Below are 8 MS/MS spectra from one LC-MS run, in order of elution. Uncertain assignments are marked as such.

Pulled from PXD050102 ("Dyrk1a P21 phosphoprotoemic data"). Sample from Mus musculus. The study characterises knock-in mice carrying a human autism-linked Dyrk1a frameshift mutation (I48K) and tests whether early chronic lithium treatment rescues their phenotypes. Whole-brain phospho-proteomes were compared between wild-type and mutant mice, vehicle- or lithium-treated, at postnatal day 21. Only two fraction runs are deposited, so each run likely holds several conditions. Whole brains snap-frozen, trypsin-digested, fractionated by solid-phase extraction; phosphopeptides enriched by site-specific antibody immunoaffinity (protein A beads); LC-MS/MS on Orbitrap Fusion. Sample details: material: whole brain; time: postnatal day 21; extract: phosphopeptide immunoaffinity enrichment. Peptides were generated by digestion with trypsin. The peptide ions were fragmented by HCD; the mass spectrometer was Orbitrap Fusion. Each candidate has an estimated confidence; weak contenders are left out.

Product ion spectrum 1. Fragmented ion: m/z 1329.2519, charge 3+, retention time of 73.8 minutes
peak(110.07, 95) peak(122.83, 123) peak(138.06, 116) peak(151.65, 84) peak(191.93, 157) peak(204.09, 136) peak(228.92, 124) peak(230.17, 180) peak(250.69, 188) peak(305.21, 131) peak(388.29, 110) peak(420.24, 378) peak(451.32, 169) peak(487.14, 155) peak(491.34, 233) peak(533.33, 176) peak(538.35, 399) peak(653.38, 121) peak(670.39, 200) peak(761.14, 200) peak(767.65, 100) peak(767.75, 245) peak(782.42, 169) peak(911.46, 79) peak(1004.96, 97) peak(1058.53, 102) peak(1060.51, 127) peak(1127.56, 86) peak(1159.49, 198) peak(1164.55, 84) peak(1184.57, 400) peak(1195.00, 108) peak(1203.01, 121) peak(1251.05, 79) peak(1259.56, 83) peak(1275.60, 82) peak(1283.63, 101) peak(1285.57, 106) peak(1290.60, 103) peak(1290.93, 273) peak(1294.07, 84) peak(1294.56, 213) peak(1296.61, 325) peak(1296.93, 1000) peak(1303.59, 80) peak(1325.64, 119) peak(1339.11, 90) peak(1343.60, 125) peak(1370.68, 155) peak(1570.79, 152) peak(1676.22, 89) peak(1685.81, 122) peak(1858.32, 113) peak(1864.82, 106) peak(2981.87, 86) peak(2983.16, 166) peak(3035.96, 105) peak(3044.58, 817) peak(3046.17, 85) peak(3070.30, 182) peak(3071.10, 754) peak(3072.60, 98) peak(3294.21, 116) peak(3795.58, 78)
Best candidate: [TMTpro]-DLHC[Carbamidomethyl]TESQSEASTEEGHDSLSVGS[Phospho]FEEDSK[TMTpro]
Est. probability: 0.98
Next best: none close
Annotated peaks: [(110.07, "imm. H"), (305.21, "intact tag"), (420.24, "b1"), (451.32, "y1"), (533.33, "b2"), (538.35, "y2"), (653.38, "y3"), (670.39, "b3"), (782.42, "y4"), (911.46, "y5"), (1004.96, "b15²⁺"), (1058.53, "y6"), (1060.51, "b6"), (1127.56, "y7-H3PO4"), (1159.49, "b18²⁺"), (1184.57, "y8-H3PO4"), (1203.01, "b19²⁺"), (1251.05, "b20-NH3²⁺"), (1259.56, "b20²⁺"), (1275.60, "b8"), (1283.63, "y9-H3PO4"), (1294.07, "b21-H2O²⁺"), (1294.56, "b21-NH3²⁺"), (1296.61, "prec-H3PO4³⁺"), (1343.60, "b22-H2O²⁺"), (1370.68, "y10-H3PO4"), (1570.79, "y12-H3PO4"), (1685.81, "y13-H3PO4")]

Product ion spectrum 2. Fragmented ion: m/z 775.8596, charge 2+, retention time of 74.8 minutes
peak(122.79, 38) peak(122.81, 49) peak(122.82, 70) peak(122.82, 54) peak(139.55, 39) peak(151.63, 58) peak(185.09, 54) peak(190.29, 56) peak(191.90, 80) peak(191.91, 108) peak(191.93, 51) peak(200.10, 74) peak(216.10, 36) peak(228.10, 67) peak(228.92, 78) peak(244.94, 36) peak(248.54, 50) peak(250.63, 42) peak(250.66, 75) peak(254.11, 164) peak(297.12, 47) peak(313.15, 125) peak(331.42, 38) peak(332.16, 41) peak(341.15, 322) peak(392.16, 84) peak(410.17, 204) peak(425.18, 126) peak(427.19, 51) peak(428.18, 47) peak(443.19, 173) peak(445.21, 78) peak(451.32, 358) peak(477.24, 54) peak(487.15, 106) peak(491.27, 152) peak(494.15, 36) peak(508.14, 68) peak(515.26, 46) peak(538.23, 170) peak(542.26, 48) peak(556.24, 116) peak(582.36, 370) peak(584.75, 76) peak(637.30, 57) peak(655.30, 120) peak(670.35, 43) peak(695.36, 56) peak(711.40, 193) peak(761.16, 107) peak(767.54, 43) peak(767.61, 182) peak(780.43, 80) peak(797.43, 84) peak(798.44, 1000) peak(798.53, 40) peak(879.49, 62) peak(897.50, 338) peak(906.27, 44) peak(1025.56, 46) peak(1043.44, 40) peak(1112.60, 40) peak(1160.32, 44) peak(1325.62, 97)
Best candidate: [Acetyl]-AAS[Phospho]SSQVSEMK[TMTpro]
Est. probability: 0.85
Next best: [Acetyl]-AASS[Phospho]SQVSEMK[TMTpro] (prob. 0.15)
Annotated peaks, assuming the first: [(185.09, "b2"), (216.10, "SQ internal"), (254.11, "b3-H3PO4"), (341.15, "b4-H3PO4"), (428.18, "b5-H3PO4"), (451.32, "y1"), (508.14, "b5-H2O"), (556.24, "b6-H3PO4"), (582.36, "y2"), (655.30, "b7-H3PO4"), (670.35, "y10-H3PO4²⁺"), (711.40, "y3"), (780.43, "y4-H2O"), (798.44, "y4"), (879.49, "y5-H2O"), (897.50, "y5"), (1025.56, "y6"), (1112.60, "y7")]

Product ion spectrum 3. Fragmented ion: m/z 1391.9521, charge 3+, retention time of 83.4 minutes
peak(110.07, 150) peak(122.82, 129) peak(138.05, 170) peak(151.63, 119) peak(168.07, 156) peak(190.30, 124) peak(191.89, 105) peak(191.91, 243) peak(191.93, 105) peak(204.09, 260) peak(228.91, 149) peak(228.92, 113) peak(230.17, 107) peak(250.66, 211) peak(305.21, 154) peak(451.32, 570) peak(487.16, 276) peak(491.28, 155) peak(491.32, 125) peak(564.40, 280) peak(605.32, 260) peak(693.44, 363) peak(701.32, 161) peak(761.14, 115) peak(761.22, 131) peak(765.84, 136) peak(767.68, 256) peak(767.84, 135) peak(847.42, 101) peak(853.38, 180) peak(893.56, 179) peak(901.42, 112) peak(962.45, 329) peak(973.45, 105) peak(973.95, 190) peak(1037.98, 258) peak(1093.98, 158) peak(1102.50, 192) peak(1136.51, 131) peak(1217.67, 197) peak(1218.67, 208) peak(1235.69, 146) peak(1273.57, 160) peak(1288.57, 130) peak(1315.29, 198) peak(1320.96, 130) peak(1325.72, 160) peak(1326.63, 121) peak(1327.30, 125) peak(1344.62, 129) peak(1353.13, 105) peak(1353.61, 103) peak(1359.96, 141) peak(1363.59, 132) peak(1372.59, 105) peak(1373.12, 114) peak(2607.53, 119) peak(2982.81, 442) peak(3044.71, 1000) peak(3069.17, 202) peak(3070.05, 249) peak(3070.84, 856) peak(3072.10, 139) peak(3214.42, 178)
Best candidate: [TMTpro]-GQDNQDSSHQESSLQQEAGEDS[Phospho]VSS[Phospho]GETVELK[TMTpro]
Est. probability: 0.50
Next best: [TMTpro]-GQDNQDSSHQESSLQQEAGEDS[Phospho]VS[Phospho]SGETVELK[TMTpro] (prob. 0.30)
Annotated peaks, assuming the first: [(110.07, "imm. H"), (305.21, "intact tag"), (451.32, "y1"), (564.40, "y2"), (605.32, "b3"), (693.44, "y3"), (701.32, "b10²⁺"), (765.84, "b11²⁺"), (847.42, "b5"), (893.56, "y5"), (962.45, "b6"), (973.45, "b15²⁺"), (973.95, "b15²⁺ 13C"), (1136.51, "b8"), (1235.69, "y9-H3PO4"), (1273.57, "b9")]

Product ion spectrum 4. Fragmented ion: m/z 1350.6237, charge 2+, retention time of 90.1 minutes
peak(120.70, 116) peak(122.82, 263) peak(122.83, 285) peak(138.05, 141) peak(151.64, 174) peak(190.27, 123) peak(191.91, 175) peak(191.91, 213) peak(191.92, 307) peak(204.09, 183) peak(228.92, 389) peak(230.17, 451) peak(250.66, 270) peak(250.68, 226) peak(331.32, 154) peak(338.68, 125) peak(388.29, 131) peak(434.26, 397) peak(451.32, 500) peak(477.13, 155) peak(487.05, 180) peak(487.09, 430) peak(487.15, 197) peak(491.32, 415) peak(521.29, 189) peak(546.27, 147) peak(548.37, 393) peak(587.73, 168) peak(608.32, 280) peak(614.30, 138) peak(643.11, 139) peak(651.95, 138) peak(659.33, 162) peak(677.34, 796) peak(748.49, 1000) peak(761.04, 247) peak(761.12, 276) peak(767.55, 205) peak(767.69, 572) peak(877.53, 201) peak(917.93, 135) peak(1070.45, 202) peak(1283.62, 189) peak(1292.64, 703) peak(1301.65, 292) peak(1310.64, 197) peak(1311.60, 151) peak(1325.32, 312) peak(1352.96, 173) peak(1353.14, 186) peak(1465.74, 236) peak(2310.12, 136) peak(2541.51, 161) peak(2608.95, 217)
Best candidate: [TMTpro]-ESSS[Phospho]PESFGTEEGDEPSLK[TMTpro]
Est. probability: 0.85
Next best: none close
Annotated peaks: [(434.26, "b1"), (451.32, "y1"), (521.29, "b2"), (608.32, "b3"), (677.34, "b4-H3PO4"), (748.49, "y4"), (877.53, "y5"), (1301.65, "prec-H3PO4²⁺"), (1465.74, "y11")]

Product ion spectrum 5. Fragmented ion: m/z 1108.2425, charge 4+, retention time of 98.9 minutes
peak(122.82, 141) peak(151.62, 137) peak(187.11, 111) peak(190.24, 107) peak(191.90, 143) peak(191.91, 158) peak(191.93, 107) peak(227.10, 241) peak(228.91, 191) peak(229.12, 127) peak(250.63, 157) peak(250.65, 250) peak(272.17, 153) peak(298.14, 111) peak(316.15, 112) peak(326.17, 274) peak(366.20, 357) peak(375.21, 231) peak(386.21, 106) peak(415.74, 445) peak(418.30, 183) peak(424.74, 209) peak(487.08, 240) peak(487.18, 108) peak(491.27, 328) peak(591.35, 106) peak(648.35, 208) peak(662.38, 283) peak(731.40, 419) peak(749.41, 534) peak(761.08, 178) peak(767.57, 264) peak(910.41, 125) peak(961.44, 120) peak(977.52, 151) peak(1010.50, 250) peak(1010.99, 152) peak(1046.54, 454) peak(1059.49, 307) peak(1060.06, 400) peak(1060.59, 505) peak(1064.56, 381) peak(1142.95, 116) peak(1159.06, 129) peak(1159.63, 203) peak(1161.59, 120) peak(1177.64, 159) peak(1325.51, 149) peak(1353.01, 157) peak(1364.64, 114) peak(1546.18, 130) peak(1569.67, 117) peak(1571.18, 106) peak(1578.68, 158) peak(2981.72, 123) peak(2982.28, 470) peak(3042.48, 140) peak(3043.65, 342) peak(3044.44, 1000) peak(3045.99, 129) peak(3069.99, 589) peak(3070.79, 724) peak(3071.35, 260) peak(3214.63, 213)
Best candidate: [TMTpro]-AQSASVESIPEVLEEC[Carbamidomethyl]TS[Phospho]PADHSDSASVHDM[Oxidation]DYVNPR
Est. probability: 0.30
Next best: [TMTpro]-AQSASVESIPEVLEEC[Carbamidomethyl]TSPADHSDSAS[Phospho]VHDM[Oxidation]DYVNPR (prob. 0.20); [TMTpro]-AQSASVESIPEVLEEC[Carbamidomethyl]TSPADHSDS[Phospho]ASVHDM[Oxidation]DYVNPR (prob. 0.15); [TMTpro]-AQSASVESIPEVLEEC[Carbamidomethyl]TSPADHS[Phospho]DSASVHDM[Oxidation]DYVNPR (prob. 0.15)
Annotated peaks, assuming the first: [(272.17, "y2"), (298.14, "SVE-H2O internal"), (316.15, "SVE internal"), (326.17, "PEV internal"), (386.21, "y3"), (591.35, "b3"), (648.35, "y5"), (662.38, "b4"), (731.40, "b5-H2O"), (749.41, "b5"), (910.41, "y7"), (961.44, "y8-CH4SO"), (977.52, "b7"), (1046.54, "b8-H2O"), (1064.56, "b8"), (1159.63, "b9-H2O"), (1177.64, "b9")]

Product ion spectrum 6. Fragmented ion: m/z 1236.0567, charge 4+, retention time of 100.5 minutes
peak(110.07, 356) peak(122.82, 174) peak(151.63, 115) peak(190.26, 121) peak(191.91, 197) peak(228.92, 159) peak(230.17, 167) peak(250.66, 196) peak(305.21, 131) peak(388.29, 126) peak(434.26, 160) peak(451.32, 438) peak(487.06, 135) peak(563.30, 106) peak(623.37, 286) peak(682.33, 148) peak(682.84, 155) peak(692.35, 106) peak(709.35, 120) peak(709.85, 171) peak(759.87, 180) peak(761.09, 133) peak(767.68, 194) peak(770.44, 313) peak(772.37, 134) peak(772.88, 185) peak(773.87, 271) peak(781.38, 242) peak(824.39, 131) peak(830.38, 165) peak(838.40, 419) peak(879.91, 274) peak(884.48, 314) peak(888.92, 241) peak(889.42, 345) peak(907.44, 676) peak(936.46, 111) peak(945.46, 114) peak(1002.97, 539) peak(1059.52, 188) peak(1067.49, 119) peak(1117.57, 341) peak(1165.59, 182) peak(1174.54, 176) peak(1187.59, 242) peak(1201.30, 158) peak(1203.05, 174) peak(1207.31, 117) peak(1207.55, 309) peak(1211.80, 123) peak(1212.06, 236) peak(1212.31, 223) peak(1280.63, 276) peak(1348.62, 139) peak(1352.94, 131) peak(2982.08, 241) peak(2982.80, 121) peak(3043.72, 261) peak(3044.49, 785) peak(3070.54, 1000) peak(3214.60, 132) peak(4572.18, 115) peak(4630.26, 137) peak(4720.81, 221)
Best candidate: [TMTpro]-EEESQPLYHEETIDLGGDEFASEENEPTS[Phospho]EGSHNFGDK[TMTpro]
Est. probability: 0.90
Next best: none close
Annotated peaks: [(110.07, "imm. H"), (305.21, "intact tag"), (434.26, "b1"), (451.32, "y1"), (563.30, "b2"), (623.37, "y3"), (682.33, "y10-H3PO4²⁺"), (682.84, "y10-H3PO4²⁺ 13C"), (692.35, "b3"), (709.35, "b9²⁺"), (709.85, "b9²⁺ 13C"), (770.44, "y4"), (773.87, "b10²⁺"), (781.38, "y12-H3PO4²⁺"), (830.38, "y12²⁺"), (838.40, "b11²⁺"), (879.91, "b12-H2O²⁺"), (884.48, "y5"), (888.92, "b12²⁺"), (889.42, "b5-H2O"), (907.44, "b5"), (936.46, "b13-H2O²⁺"), (945.46, "b13²⁺"), (1002.97, "b14²⁺"), (1059.52, "b15²⁺"), (1117.57, "b7"), (1165.59, "y8"), (1280.63, "b8")]

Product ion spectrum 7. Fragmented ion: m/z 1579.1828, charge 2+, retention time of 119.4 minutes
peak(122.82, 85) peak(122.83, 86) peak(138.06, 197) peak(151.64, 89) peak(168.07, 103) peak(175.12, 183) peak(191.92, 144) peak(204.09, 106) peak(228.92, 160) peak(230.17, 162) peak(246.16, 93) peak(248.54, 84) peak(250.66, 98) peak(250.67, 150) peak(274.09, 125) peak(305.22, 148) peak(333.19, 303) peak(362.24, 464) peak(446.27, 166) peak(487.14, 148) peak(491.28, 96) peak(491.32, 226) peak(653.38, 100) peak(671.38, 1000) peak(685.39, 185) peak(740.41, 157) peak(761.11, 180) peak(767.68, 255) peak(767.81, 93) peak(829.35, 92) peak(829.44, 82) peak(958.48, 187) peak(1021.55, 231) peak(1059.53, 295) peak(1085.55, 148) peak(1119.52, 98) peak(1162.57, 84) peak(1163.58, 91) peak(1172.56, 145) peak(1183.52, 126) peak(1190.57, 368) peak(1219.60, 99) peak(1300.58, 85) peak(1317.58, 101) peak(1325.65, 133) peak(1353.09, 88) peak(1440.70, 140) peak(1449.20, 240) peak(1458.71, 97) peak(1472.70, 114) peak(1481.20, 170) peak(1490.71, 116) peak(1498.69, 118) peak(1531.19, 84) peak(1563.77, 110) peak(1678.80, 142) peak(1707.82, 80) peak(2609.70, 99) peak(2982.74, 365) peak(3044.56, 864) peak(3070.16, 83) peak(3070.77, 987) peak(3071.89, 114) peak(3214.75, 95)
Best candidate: [TMTpro]-GPPEGSETMPYIDES[Phospho]PTM[Oxidation]S[Phospho]PQLSAR
Est. probability: 0.99
Next best: none close
Annotated peaks: [(175.12, "y1"), (246.16, "y2"), (305.22, "intact tag"), (333.19, "y3"), (362.24, "b1"), (446.27, "y4"), (653.38, "y6-H2O"), (671.38, "y6"), (685.39, "b4"), (740.41, "y7-H3PO4"), (829.44, "b6"), (958.48, "b7"), (1059.53, "b8"), (1085.55, "y10-H3PO4"), (1119.52, "y10-CH4SO"), (1162.57, "a9"), (1163.58, "a9 13C"), (1172.56, "b9-H2O"), (1183.52, "y10"), (1190.57, "b9"), (1563.77, "b12"), (1678.80, "b13")]

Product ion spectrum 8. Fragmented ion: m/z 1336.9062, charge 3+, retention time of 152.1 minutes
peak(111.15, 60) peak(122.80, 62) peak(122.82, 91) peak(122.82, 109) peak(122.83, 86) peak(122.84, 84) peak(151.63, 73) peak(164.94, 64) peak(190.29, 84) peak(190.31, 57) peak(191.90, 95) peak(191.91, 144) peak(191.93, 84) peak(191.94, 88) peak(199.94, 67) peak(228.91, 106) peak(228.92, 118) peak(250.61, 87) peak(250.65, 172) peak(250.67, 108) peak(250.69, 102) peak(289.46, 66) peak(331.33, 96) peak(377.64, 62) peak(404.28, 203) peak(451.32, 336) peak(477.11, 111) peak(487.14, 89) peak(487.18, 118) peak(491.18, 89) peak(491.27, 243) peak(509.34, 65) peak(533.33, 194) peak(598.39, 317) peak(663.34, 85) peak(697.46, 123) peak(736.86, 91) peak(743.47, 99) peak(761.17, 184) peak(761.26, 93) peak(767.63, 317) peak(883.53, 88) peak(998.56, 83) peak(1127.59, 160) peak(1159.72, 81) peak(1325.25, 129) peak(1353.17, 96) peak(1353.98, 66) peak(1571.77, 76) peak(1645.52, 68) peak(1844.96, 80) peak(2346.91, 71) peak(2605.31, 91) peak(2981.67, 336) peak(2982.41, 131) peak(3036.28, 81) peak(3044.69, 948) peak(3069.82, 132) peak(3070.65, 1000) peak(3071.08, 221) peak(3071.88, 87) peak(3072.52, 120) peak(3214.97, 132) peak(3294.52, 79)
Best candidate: [TMTpro]-VEPIS[Phospho]EGESEEVEVTDIS[Phospho]DEDEEDGEVFK[TMTpro]
Est. probability: 0.40
Next best: [TMTpro]-VEPIS[Phospho]EGESEEVEVT[Phospho]DISDEDEEDGEVFK[TMTpro] (prob. 0.20); [TMTpro]-VEPISEGES[Phospho]EEVEVTDIS[Phospho]DEDEEDGEVFK[TMTpro] (prob. 0.15); [TMTpro]-VEPISEGES[Phospho]EEVEVT[Phospho]DISDEDEEDGEVFK[TMTpro] (prob. 0.10)
Annotated peaks, assuming the first: [(404.28, "b1"), (451.32, "y1"), (491.27, "y6-NH3²⁺"), (533.33, "b2"), (598.39, "y2"), (697.46, "y3"), (743.47, "b4"), (883.53, "y5"), (998.56, "y6"), (1127.59, "y7"), (1571.77, "b12-H3PO4")]